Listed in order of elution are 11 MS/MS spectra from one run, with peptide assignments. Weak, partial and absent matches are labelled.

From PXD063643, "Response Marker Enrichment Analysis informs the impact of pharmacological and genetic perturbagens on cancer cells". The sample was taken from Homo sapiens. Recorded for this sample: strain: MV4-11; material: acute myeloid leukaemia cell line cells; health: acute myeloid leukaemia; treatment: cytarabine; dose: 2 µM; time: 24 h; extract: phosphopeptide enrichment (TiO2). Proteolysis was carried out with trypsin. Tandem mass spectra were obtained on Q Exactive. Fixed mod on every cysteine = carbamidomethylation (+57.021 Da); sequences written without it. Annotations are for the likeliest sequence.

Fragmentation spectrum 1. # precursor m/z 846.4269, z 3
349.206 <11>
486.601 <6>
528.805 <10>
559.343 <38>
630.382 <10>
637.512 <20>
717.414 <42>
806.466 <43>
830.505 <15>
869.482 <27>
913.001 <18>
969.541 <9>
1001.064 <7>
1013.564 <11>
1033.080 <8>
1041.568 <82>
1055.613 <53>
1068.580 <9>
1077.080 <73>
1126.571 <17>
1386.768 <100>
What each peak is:
| m/z | ion |
|---|---|
| 349.21 | y3 |
| 559.34 | y5 |
| 630.38 | y6 |
| 717.41 | y7 |
| 806.47 | y15 2+ |
| 830.51 | y8 |
| 869.48 | y17-H3PO4 2+ |
| 913.00 | y18-H3PO4 2+ |
| 969.54 | y19-H3PO4 2+ |
| 1041.57 | y21-H3PO4 2+ |
| 1055.61 | y10 |
| 1077.08 | y22-H3PO4 2+ |
| 1386.77 | y13 |
Interpretation: TGQAGSLSGS[Phospho]PKPFSPQLSAPITTK
Est. probability: 0.95
Other candidates: none in contention

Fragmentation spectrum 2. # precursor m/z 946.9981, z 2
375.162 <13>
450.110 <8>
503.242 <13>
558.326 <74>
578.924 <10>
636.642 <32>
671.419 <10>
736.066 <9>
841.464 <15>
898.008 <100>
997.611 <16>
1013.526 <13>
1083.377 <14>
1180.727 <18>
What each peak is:
| m/z | ion |
|---|---|
| 558.33 | y5 |
| 671.42 | y6 |
| 841.46 | y15-H3PO4 2+ |
| 898.01 | precursor-H3PO4 2+ |
| 997.61 | y9 |
Interpretation: IPNYQLS[Phospho]PTKLPSINK
Est. probability: 0.85
Other candidates: none in contention

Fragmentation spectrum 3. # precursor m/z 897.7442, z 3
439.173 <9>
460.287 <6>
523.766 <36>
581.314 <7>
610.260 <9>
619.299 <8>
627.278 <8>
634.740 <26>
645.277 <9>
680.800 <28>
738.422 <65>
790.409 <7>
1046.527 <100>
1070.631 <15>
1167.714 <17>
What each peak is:
| m/z | ion |
|---|---|
| 523.77 | b9 2+ |
| 619.30 | b5 |
| 680.80 | b11 2+ |
| 1046.53 | b9 |
Interpretation: [Gln->pyro-Glu]-QFFGRLVNTFS[Phospho]GVTNLFS[Phospho]NPFR
Est. probability: 0.30
Other candidates: [Gln->pyro-Glu]-QFFGRLVNTFSGVT[Phospho]NLFS[Phospho]NPFR, probability 0.20; [Gln->pyro-Glu]-QFFGRLVNTFS[Phospho]GVT[Phospho]NLFSNPFR, probability 0.10
The peaks do not settle the modification site.

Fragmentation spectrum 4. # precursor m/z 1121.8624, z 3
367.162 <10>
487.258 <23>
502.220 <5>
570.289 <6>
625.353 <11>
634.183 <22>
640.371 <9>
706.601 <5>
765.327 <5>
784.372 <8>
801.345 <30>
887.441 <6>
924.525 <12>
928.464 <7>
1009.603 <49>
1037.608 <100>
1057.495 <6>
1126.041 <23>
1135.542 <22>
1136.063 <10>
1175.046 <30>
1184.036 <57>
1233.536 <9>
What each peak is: none made
Interpretation: unknown

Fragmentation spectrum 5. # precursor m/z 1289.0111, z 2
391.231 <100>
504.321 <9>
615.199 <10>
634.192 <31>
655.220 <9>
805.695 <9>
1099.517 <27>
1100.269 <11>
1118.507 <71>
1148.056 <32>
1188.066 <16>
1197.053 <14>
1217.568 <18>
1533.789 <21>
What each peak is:
| m/z | ion |
|---|---|
| 391.23 | y3 |
| 504.32 | y4 |
| 1118.51 | y10-H3PO4 |
| 1217.57 | y11-H3PO4 |
Interpretation: YGVYEDENYEVGS[Phospho]DDEEIPFK
Est. probability: 0.60
Other candidates: none in contention

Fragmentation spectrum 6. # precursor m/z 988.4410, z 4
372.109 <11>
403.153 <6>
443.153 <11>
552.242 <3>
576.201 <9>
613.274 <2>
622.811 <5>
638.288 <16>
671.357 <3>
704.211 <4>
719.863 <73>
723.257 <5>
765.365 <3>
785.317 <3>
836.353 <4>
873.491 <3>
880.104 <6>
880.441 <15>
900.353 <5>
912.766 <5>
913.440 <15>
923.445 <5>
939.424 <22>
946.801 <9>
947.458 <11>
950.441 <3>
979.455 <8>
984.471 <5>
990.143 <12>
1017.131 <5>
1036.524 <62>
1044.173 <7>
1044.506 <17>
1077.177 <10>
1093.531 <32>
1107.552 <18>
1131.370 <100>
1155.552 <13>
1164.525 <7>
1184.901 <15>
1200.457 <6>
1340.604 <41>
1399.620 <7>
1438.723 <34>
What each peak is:
| m/z | ion |
|---|---|
| 443.15 | b4-H2O |
| 576.20 | b5 |
| 622.81 | y12 2+ |
| 719.86 | y14 2+ |
| 723.26 | b6 |
| 912.77 | y25 3+ |
| 979.46 | y27 3+ |
| 1036.52 | y10 |
| 1107.55 | y11 |
| 1164.53 | b20-H2O 2+ |
| 1438.72 | y14 |
Interpretation: [Acetyl]-MESADFYEAEPRPPMSSHLQS[Phospho]PPHAPSSAAFGFPR
Est. probability: 0.40
Other candidates: [Acetyl]-MESADFY[Phospho]EAEPRPPMSSHLQSPPHAPSSAAFGFPR, probability 0.10; [Acetyl]-MESADFYEAEPRPPMSS[Phospho]HLQSPPHAPSSAAFGFPR, probability 0.05
The peaks do not settle the modification site.

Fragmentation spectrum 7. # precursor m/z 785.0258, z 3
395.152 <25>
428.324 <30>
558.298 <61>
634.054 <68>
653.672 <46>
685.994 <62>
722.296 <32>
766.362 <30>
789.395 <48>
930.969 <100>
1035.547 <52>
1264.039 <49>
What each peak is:
| m/z | ion |
|---|---|
| 395.15 | b4 |
| 558.30 | y5 |
| 685.99 | y19 3+ |
| 766.36 | y14 2+ |
| 789.40 | y16-H3PO4 2+ |
| 930.97 | y18-H3PO4 2+ |
| 1035.55 | y10-H3PO4 |
Interpretation: [Gln->pyro-Glu]-QDAPPWGSGVELTHLGS[Phospho]PSAQR
Est. probability: 0.55
Other candidates: [Gln->pyro-Glu]-QDAPPWGSGVELT[Phospho]HLGSPSAQR, probability 0.05
The peaks do not settle the modification site.

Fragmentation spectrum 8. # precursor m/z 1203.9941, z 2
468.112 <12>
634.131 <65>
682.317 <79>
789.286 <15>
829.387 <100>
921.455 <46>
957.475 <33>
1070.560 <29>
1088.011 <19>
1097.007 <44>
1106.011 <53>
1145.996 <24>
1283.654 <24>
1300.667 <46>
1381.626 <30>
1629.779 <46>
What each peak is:
| m/z | ion |
|---|---|
| 468.11 | b5-H3PO4 |
| 682.32 | y6 |
| 829.39 | y7 |
| 921.46 | y16 2+ |
| 957.48 | y8 |
| 1070.56 | y9 |
| 1300.67 | y11 |
| 1629.78 | y14 |
Interpretation: SGS[Phospho]SS[Phospho]PDSEITELKFPSINHD
Est. probability: 0.35
Other candidates: SGSS[Phospho]S[Phospho]PDSEITELKFPSINHD, probability 0.25; S[Phospho]GSSS[Phospho]PDSEITELKFPSINHD, probability 0.20
The peaks do not settle the modification site.

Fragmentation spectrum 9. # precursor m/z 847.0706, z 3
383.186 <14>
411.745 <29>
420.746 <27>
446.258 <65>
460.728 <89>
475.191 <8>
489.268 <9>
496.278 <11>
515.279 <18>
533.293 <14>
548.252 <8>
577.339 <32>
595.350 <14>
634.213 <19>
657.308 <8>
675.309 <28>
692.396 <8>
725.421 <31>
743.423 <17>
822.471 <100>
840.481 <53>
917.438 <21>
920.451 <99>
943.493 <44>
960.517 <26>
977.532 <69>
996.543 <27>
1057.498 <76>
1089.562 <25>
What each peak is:
| m/z | ion |
|---|---|
| 411.75 | y8-H3PO4 2+ |
| 446.26 | y4 |
| 460.73 | y8 2+ |
| 515.28 | y5-H3PO4 |
| 577.34 | b6-H3PO4 |
| 657.31 | b6-H2O |
| 675.31 | b6 |
| 725.42 | y7-H3PO4 |
| 822.47 | y8-H3PO4 |
| 917.44 | b8 |
| 920.45 | y8 |
| 977.53 | b10-H3PO4 |
| 996.54 | y10-H3PO4 |
| 1057.50 | b10-H2O |
Interpretation: T[Phospho]PSPLVLEGTIEQSSPPLS[Phospho]PTTK
Est. probability: 0.40
Other candidates: TPS[Phospho]PLVLEGTIEQSSPPLS[Phospho]PTTK, probability 0.30; TPS[Phospho]PLVLEGTIEQSS[Phospho]PPLSPTTK, probability 0.10; T[Phospho]PSPLVLEGTIEQSS[Phospho]PPLSPTTK, probability 0.05
The peaks do not settle the modification site.

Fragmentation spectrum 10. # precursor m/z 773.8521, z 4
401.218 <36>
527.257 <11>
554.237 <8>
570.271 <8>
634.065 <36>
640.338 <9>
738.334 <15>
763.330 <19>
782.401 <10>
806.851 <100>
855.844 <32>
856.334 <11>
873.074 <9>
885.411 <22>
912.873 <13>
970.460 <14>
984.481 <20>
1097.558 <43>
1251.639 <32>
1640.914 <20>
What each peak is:
| m/z | ion |
|---|---|
| 401.22 | y3 |
| 527.26 | y5-H3PO4 |
| 640.34 | y6-H3PO4 |
| 738.33 | b7 |
| 763.33 | y14-H3PO4 2+ |
| 806.85 | y15-H3PO4 2+ |
| 855.84 | y15 2+ |
| 885.41 | b8 |
| 970.46 | y9-H3PO4 |
| 984.48 | b9 |
| 1097.56 | b10 |
| 1251.64 | b12-H2O |
Interpretation: DSLLDGHFVLATLSDTDSHSQDLGS[Phospho]PER
Est. probability: 0.90
Other candidates: none in contention

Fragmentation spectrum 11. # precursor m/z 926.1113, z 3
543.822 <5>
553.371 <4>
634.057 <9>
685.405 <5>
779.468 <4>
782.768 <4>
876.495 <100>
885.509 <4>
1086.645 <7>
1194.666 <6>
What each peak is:
| m/z | ion |
|---|---|
| 543.82 | y10 2+ |
| 876.50 | y8 |
| 1086.65 | y10 |
Interpretation: [Acetyl]-QNSVSVPPKDEGES[Phospho]NIPSGTIQSRK
Est. probability: 0.15
Other candidates: [Acetyl]-QNSVS[Phospho]VPPKDEGESNIPSGTIQSRK, probability 0.10; [Acetyl]-QNSVSVPPKDEGESNIPSGTIQS[Phospho]RK, probability 0.10; [Acetyl]-QNS[Phospho]VSVPPKDEGESNIPSGTIQSRK, probability 0.10
The peaks do not settle the modification site.